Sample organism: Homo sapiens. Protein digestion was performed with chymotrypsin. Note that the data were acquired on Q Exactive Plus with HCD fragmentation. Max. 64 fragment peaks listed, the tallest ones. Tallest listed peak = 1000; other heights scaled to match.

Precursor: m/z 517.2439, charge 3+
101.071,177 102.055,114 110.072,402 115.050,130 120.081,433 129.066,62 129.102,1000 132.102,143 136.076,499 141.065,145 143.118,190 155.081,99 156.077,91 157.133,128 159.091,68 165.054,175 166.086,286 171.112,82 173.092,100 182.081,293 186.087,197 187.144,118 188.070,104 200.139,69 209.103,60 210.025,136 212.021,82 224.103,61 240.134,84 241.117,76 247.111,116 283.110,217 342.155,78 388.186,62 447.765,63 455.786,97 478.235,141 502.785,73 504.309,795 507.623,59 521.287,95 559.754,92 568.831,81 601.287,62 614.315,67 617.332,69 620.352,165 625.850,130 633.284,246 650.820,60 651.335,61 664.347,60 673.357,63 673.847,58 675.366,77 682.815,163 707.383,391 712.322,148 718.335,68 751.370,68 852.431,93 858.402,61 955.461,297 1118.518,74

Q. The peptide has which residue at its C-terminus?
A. It is tryptophan (W).

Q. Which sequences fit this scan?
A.
* GGAVM[Oxidation]YPSKETAHW (99%)

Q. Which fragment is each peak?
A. 342.155 (y2) | 858.402 (y7) | 955.461 (y8) | 478.235 (y8^2+) | 1118.518 (y9) | 633.284 (y10^2+) | 682.815 (y11^2+) | 718.335 (y12^2+) | 115.050 (b2) | 186.087 (b3) | 601.287 (y10-CH4SO^2+) | 650.820 (y11-CH4SO^2+) | 614.315 (internal PSKETA) | 102.055 (imm E) | 110.072 (imm H) | 136.076 (imm Y) | 159.091 (imm W)

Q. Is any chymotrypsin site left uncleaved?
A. No missed sites.

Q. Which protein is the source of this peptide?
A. NADH dehydrogenase [ubiquinone] iron-sulfur protein 2, mitochondrial (NDUFS2, O75306), residues 48 to 61.

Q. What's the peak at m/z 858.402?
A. The ion at m/z 858.402 is y7, corresponding to the last 7 residues (SKETAHW), charge 1+.